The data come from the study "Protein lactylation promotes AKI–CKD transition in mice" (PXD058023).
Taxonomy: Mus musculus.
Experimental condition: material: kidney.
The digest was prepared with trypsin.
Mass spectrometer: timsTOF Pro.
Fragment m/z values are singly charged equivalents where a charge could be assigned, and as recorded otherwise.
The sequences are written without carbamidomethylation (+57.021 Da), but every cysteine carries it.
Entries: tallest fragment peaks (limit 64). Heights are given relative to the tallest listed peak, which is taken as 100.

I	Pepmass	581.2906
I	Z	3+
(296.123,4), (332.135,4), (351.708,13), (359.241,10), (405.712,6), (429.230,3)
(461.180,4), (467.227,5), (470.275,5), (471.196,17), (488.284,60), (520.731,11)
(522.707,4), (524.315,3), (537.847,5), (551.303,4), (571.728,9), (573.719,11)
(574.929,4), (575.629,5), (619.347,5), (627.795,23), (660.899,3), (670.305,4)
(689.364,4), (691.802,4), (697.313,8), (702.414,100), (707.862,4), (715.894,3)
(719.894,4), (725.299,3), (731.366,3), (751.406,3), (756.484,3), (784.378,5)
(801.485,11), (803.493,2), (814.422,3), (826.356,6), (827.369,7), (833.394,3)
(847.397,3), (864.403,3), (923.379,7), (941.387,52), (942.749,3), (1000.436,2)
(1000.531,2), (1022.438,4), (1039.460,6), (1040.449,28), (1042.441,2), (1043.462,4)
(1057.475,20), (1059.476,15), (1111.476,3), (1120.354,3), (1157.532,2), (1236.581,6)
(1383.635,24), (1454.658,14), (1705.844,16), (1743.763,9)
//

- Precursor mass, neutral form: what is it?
  1740.850 Da [(m/z − 1.00728) × 3].

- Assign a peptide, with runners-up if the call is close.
  DTLHETEDVK[+86.0368]EAIR
ID confidence: good
Other possibilities: n/a

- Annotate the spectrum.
  y3 = 359.241, y4 = 488.284, y5 = 702.414, y5^2 = 351.708, y6 = 801.485, b4 = 467.227, b6 = 697.313, b7 = 826.356, b8 = 941.387, b8^2 = 471.196, b9 = 1040.449, b9^2 = 520.731, b10^2 = 627.795, b11 = 1383.635, b12 = 1454.658, b13^2 = 784.378, y4-18 = 470.275, b8-18 = 923.379, b9-18 = 1022.438, b10-18 = 1236.581

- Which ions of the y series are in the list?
  y3, y4, y5 and y6.